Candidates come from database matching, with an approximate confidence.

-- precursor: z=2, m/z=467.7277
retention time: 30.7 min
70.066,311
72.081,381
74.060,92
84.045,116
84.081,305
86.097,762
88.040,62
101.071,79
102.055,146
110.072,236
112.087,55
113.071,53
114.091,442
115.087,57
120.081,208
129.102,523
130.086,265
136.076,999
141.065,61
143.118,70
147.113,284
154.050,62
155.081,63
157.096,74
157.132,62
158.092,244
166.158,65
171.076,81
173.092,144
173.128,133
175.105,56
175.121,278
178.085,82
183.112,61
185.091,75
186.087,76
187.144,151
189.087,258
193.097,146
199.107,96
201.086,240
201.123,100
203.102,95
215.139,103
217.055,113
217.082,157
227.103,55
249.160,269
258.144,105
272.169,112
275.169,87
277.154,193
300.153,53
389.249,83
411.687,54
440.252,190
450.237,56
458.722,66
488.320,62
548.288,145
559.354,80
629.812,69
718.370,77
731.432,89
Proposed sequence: SEDDVTLR
Certainty: favoured
Alternative assignments: nothing close
Ion assignments:
70.066,311 <?>
72.081,381 <imm(V)>
74.060,92 <imm(T)>
84.045,116 <imm(E-H2O)>
84.081,305 <?>
86.097,762 <imm(L/I)>
88.040,62 <imm(D)>
101.071,79 <?>
102.055,146 <imm(E)>
110.072,236 <?>
112.087,55 <imm(R-NH3)>
113.071,53 <?>
114.091,442 <?>
115.087,57 <?>
120.081,208 <?>
129.102,523 <?>
130.086,265 <?>
136.076,999 <?>
141.065,61 <?>
143.118,70 <?>
147.113,284 <?>
154.050,62 <?>
155.081,63 <?>
157.096,74 <?>
157.132,62 <?>
158.092,244 <y1-NH3>
166.158,65 <?>
171.076,81 <?>
173.092,144 <?>
173.128,133 <?>
175.105,56 <?>
175.121,278 <y1>
178.085,82 <?>
183.112,61 <?>
185.091,75 <?>
186.087,76 <?>
187.144,151 <?>
189.087,258 <a2>
193.097,146 <?>
199.107,96 <?>
201.086,240 <?>
201.123,100 <?>
203.102,95 <?>
215.139,103 <?>
217.055,113 <?>
217.082,157 <b2>
227.103,55 <?>
249.160,269 <?>
258.144,105 <?>
272.169,112 <?>
275.169,87 <?>
277.154,193 <?>
300.153,53 <?>
389.249,83 <y3>
411.687,54 <?>
440.252,190 <?>
450.237,56 <?>
458.722,66 <p-H2O++>
488.320,62 <y4>
548.288,145 <?>
559.354,80 <?>
629.812,69 <?>
718.370,77 <y6>
731.432,89 <?>

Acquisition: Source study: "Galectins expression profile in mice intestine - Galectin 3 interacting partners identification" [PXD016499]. The sample under study is from Mus musculus. The sample: strain: C57BL/6; material: jejunum enterocytes. Enzyme: trypsin. Fragmentation technique: HCD.